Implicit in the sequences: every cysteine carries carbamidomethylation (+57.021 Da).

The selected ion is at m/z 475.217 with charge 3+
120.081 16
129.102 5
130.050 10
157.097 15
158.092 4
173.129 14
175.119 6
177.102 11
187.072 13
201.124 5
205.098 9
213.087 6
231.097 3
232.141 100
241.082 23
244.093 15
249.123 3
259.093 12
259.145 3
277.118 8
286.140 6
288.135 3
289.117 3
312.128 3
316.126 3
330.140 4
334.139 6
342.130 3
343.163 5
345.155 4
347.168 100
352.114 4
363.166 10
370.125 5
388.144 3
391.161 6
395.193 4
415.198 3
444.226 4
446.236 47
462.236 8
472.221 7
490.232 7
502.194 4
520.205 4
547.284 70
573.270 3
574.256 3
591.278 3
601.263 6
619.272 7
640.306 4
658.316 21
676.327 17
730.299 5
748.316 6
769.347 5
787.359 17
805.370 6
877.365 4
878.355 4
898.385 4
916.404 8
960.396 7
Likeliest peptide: VGEGFEEETVDGR, firm
Formula: C59H90N16O25
Explained intensity: 87%
Source protein: Cellular retinoic acid-binding protein 1 (CRABP1, P29762)
Neutral mass: 1422.629 Da
Ion assignments: 175.119 is y1, 232.141 is y2, 347.168 is y3, 446.236 is y4, 547.284 is y5, 676.327 is y6, 805.370 is y7, 157.097 is b2, 286.140 is b3, 343.163 is b4, 490.232 is b5, 619.272 is b6, 748.316 is b7, 877.365 is b8, 158.092 is y1-NH3, 330.140 is y3-NH3, 658.316 is y6-H2O, 787.359 is y7-H2O, 916.404 is y8-H2O, 472.221 is b5-H2O, 601.263 is b6-H2O, 730.299 is b7-H2O, 960.396 is b9-H2O, 129.102 is a2, 462.236 is a5, 591.278 is a6, 173.129 is TV-CO internal, 177.102 is GF-CO internal, 187.072 is GE internal, 201.124 is TV internal, 205.098 is GF internal, 213.087 is ET-H2O internal, 231.097 is ET internal, 241.082 is EE-H2O internal, 244.093 is GEG internal, 249.123 is FE-CO internal, 259.093 is EE internal, 277.118 is FE internal, 334.139 is EGF internal, 391.161 is GEGF internal, 120.081 is immonium F

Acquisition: The sample was taken from Homo sapiens. Enzyme: trypsin. The fragments were produced by HCD.